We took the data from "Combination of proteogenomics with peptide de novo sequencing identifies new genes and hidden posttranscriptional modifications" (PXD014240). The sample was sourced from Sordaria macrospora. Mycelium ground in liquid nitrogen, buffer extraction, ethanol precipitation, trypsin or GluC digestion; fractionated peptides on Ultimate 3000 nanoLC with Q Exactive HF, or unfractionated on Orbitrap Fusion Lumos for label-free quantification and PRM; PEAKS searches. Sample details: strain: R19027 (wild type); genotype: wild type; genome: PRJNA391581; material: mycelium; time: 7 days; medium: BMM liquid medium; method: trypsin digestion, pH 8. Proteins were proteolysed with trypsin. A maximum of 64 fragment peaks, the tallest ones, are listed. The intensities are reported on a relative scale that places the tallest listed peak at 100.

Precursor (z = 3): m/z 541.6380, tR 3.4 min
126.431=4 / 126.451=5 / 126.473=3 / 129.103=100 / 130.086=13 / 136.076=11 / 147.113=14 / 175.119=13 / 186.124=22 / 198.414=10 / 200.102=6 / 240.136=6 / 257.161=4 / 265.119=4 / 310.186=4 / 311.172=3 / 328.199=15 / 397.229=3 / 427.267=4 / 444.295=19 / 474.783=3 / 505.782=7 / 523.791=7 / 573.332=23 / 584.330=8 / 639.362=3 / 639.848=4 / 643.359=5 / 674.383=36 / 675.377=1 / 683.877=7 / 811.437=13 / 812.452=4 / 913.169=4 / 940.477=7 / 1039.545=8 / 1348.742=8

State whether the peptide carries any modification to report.
Modifications to report: none.

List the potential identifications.
1. AGKAQKVEHTEGVLR	99%

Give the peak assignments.
175.119 y1 | 444.295 y4 | 573.332 y5 | 674.383 y6 | 811.437 y7 | 940.477 y8 | 1039.545 y9 | 584.330 y10^2 | 683.877 y12^2 | 257.161 b3 | 328.199 b4 | 812.452 b8 | 427.267 y4-NH3 | 639.362 y11-H2O^2 | 639.848 y11-NH3^2 | 1348.742 y12-H2O | 240.136 b3-NH3 | 310.186 b4-H2O | 311.172 b4-NH3 | 186.124 int. GK | 200.102 int. AQ

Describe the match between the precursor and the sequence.
Theory gives m/z 541.6373; the error is then +1.3 ppm.

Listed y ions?
y1, y4, y5, y6, y7, y8, y9, y10 and y12.

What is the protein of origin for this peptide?
ATP citrate synthase (acl2, A0A8S8ZNP2), residues 108 to 122.